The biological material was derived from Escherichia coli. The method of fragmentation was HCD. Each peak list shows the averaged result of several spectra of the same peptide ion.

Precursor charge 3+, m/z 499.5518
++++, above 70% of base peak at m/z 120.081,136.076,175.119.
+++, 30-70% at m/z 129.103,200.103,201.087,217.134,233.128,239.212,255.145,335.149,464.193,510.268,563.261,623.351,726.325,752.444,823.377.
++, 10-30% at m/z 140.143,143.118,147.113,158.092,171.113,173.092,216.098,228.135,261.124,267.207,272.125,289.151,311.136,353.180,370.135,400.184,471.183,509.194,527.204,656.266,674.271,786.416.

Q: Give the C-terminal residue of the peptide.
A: Arginine (R)

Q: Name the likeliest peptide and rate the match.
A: C[+57.0215]GAHTFPYVEC[+57.0215]R
Confidence: 99%
Alternative assignments: -

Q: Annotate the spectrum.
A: 120.08 is imm. F, 175.12 is y1, 136.08 is imm. Y, 563.26 is y4, 335.15 is y2, 726.33 is y5, 823.38 is y6, 464.19 is y3, 233.13 is internal PY-CO, 674.27 is b6, 158.09 is y1-NH3, 656.27 is b6-H2O, 509.19 is b5-H2O, 261.12 is internal PY, 527.20 is b5

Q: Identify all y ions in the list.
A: y1, y2, y3, y4, y5 and y6.

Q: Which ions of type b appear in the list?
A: b5 and b6.

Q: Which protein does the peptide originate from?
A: Iron-sulfur cluster assembly protein SufB (sufB, P77522), residues 414 to 425.

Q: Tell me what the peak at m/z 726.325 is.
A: The ion y5 accounts for m/z 726.325: the last 5 residues (YVECR), charge 1+.